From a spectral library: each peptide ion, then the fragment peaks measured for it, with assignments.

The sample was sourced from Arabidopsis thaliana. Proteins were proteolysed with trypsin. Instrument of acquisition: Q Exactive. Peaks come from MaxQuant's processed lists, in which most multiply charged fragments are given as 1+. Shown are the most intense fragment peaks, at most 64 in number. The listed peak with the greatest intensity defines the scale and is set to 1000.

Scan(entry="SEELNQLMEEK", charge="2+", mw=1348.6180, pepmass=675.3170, peakList=[
    (120.080,906),
    (126.233,122),
    (129.101,469,"y1-H2O"),
    (130.085,160,"y1-NH3"),
    (136.075,1000),
    (140.015,92),
    (143.116,94),
    (144.204,84),
    (147.112,347,"y1"),
    (171.075,101),
    (171.111,110),
    (171.148,213),
    (175.118,212),
    (185.091,109),
    (185.127,113),
    (187.106,124),
    (189.085,853,"a2"),
    (199.143,121),
    (201.122,281),
    (215.137,297),
    (217.080,365,"b2"),
    (217.132,117),
    (228.132,114),
    (229.117,131),
    (245.075,134),
    (258.563,117),
    (284.194,143),
    (285.790,120),
    (293.110,185),
    (319.984,110),
    (346.123,151,"b3"),
    (352.490,155),
    (423.189,132),
    (444.345,145),
    (463.179,180),
    (463.207,138),
    (489.201,142),
    (515.224,148),
    (541.770,173),
    (625.588,158),
    (641.295,243),
    (649.317,354,"y5"),
    (658.340,165),
    (821.402,375),
    (891.421,534,"y7"),
    (892.404,193),
    (967.362,182),
    (983.441,192),
    (1004.497,428,"y8"),
    (1066.222,177),
    (1066.435,350),
    (1121.524,176),
    (1133.544,625,"y9")
])
Reliability: 99%